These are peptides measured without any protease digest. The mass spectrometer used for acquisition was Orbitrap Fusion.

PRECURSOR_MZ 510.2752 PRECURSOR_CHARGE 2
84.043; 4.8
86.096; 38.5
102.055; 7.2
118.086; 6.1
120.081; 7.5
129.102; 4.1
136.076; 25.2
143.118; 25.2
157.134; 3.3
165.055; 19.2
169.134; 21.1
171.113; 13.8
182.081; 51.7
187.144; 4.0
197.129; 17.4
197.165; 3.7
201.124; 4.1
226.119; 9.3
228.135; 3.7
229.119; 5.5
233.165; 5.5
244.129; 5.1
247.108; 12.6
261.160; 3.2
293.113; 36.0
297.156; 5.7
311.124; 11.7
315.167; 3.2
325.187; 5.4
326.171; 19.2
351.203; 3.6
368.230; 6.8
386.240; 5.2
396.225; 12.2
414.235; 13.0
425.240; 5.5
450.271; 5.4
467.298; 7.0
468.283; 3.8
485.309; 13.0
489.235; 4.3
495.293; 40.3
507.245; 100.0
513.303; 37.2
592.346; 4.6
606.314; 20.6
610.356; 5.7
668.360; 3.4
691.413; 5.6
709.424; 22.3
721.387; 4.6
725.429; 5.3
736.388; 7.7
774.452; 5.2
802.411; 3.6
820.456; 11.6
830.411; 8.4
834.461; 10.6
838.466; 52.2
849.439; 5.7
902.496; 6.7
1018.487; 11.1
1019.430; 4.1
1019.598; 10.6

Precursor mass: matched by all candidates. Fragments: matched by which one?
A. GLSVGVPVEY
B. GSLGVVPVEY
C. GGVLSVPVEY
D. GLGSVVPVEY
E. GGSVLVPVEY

Option: D; peptide: GLGSVVPVEY.

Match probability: 99%
Peak labels: 182.081 (y1); 311.124 (y2); 507.245 (y4); 606.314 (y5); 849.439 (y8); 171.113 (b2); 228.135 (b3); 315.167 (b4); 414.235 (b5); 513.303 (b6); 610.356 (b7); 709.424 (b8); 838.466 (b9); 293.113 (y2-H2O); 489.235 (y4-H2O); 297.156 (b4-H2O); 396.225 (b5-H2O); 495.293 (b6-H2O); 592.346 (b7-H2O); 691.413 (b8-H2O); 820.456 (b9-H2O); 143.118 (a2); 386.240 (a5); 485.309 (a6); 169.134 (int(VP-CO)); 197.129 (int(VP)); 201.124 (int(VE-CO)); 226.119 (int(GSV-H2O)); 229.119 (int(VE)); 244.129 (int(GSV)); 326.171 (int(PVE)); 425.240 (int(VPVE)); 84.043 (immonium E-H2O); 86.096 (immonium L/I); 102.055 (immonium E); 136.076 (immonium Y)